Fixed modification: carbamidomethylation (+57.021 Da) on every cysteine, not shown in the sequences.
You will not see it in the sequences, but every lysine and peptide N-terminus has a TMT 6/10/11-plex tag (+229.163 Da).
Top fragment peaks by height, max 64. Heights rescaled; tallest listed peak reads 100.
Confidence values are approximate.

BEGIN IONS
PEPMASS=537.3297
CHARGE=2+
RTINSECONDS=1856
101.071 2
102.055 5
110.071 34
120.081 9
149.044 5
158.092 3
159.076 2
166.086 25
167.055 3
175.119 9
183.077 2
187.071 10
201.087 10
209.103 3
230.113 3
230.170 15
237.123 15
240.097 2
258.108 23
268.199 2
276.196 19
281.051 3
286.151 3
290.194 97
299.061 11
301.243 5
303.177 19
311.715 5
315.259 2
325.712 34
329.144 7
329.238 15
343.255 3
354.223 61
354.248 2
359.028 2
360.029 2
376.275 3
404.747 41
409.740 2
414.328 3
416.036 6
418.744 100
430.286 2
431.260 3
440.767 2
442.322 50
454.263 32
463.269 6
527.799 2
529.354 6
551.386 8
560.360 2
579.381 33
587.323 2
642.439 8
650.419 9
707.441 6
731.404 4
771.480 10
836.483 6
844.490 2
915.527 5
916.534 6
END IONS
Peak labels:
immonium Q: 101.071
immonium E: 102.055
y1-NH3: 158.092
y1: 175.119
whole tag: 230.170
y2-NH3: 286.151
y2: 303.177
a1: 315.259
b1: 343.255
b2: 430.286
b3: 529.354
b4: 642.439
y6: 731.404
b5: 771.480
Rank 1: LSVLEQR
Confidence in the match: 0.90
Runners-up: none in contention
PTMs: only the fixed ones
Explained intensity: 11%
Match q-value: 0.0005

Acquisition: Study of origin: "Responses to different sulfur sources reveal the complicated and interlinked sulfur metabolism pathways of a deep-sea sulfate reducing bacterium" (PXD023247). Species sampled: Oceanidesulfovibrio marinus. Conditions of this sample: run type: fraction series; strain: CS1; material: cells. The proteins underwent trypsin digestion. The peptide ions were fragmented by HCD; the mass spectrometer was Q Exactive Plus.